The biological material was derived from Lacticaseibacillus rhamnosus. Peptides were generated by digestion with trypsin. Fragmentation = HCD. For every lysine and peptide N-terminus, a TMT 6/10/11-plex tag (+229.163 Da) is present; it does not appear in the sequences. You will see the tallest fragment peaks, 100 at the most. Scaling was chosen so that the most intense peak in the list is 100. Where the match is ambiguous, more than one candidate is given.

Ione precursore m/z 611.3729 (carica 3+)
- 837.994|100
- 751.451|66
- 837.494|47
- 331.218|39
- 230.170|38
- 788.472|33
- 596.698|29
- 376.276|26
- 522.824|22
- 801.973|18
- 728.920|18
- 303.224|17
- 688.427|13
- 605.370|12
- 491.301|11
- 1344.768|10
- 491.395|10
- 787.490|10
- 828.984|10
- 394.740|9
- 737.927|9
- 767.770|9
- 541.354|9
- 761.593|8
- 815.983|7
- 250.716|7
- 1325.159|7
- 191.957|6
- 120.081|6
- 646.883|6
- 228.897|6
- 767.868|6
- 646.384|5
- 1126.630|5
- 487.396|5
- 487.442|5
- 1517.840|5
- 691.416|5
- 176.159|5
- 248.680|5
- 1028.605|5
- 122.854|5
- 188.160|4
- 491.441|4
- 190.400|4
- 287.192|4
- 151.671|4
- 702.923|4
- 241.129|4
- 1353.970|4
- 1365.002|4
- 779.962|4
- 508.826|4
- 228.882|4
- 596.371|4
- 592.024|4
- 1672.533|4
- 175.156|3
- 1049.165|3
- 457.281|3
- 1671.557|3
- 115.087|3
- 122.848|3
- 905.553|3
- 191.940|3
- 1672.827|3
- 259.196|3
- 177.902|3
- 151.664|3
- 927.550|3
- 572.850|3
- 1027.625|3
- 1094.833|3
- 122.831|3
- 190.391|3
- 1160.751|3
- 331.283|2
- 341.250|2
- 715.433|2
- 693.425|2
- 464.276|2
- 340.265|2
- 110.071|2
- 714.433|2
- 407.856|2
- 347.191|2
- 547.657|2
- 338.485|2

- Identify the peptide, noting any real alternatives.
  TPIFVTRPSIDK, probability 99%

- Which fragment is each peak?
  Imm-F = 120.081; cleaved tag = 230.170; a_1 = 303.224; b_1 = 331.218; y_1 = 376.276; y_5(2+) = 394.740; int PIFV = 457.281; y_6-NH3(2+) = 464.276; y_2 = 491.301; b_7(2+) = 522.824; b_3 = 541.354; y_8(2+) = 572.850; prec-H2O(3+) = 605.370; y_9(2+) = 646.384; y_9(2+) M+1 = 646.883; b_4 = 688.427; y_4 = 691.416; y_10(2+) = 702.923; int PIFVTR = 714.433; b_11(2+) = 728.920; y_11(2+) = 751.451; b_5 = 787.490; y_5 = 788.472; y_6-NH3 = 927.550

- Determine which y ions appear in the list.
  y1, y2, y4, y5, y8, y9, y10 and y11.